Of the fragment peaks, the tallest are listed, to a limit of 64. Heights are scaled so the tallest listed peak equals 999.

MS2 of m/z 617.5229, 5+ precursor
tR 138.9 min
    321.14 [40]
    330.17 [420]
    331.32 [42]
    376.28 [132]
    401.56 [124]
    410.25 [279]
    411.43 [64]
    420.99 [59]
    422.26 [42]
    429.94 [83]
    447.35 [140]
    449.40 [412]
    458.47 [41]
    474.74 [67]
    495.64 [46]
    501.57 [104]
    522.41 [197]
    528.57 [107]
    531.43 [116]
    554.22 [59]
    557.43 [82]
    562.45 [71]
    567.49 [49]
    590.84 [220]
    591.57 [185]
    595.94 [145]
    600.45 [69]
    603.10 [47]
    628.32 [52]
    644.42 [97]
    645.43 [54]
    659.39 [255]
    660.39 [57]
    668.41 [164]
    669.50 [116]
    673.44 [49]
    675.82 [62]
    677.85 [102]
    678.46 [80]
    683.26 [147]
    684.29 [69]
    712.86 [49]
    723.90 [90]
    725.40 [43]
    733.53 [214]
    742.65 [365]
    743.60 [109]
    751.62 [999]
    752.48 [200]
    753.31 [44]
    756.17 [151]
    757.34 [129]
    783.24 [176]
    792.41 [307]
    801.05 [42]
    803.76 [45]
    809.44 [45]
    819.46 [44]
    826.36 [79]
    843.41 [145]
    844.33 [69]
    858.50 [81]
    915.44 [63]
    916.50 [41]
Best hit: [TMT6plex]-LEGDLTGPSVGVEVPDVELEC[Carbamidomethyl]PDAK[TMT6plex]
Match probability: 99%
Close rivals: none
Precursor error: -0.2 ppm | Source protein: Neuroblast differentiation-associated protein AHNAK (AHNAK, Q09666) | Organism: Homo sapiens | Order taken from the database: L1-D4, L5-T6, P8-V12, P15-V17, L19-E20
Ions assigned:
    321.14 [40] = ?
    330.17 [420] = y(4)²⁺
    331.32 [42] = ?
    376.28 [132] = y(1)
    401.56 [124] = ?
    410.25 [279] = y(5)²⁺
    411.43 [64] = ?
    420.99 [59] = ?
    422.26 [42] = ?
    429.94 [83] = ?
    447.35 [140] = y(2)
    449.40 [412] = ?
    458.47 [41] = ?
    474.74 [67] = ?
    495.64 [46] = ?
    501.57 [104] = ?
    522.41 [197] = ?
    528.57 [107] = ?
    531.43 [116] = y(7)²⁺
    554.22 [59] = ?
    557.43 [82] = ?
    562.45 [71] = y(3)
    567.49 [49] = ?
    590.84 [220] = ?
    591.57 [185] = ?
    595.94 [145] = y(8)²⁺
    600.45 [69] = ?
    603.10 [47] = ?
    628.32 [52] = ?
    644.42 [97] = b(4)
    645.43 [54] = ?
    659.39 [255] = y(4)
    660.39 [57] = y(4) iso1
    668.41 [164] = ?
    669.50 [116] = ?
    673.44 [49] = ?
    675.82 [62] = ?
    677.85 [102] = b(12)²⁺
    678.46 [80] = ?
    683.26 [147] = ?
    684.29 [69] = ?
    712.86 [49] = ?
    723.90 [90] = ?
    725.40 [43] = ?
    733.53 [214] = b(13)-H2O²⁺
    742.65 [365] = b(13)²⁺
    743.60 [109] = ?
    751.62 [999] = y(11)²⁺
    752.48 [200] = ?
    753.31 [44] = ?
    756.17 [151] = ?
    757.34 [129] = ?
    783.24 [176] = ?
    792.41 [307] = b(14)²⁺
    801.05 [42] = y(12)²⁺
    803.76 [45] = ?
    809.44 [45] = ?
    819.46 [44] = y(5)
    826.36 [79] = ?
    843.41 [145] = ?
    844.33 [69] = ?
    858.50 [81] = b(6)
    915.44 [63] = b(7)
    916.50 [41] = b(7) iso1

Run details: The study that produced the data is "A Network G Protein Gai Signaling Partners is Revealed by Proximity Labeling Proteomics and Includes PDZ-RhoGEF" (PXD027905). The sample derives from Homo sapiens. For digestion, trypsin was used. These are CID spectra acquired on Orbitrap Fusion. Low-resolution MS/MS; allow 0.5 m/z on fragment masses.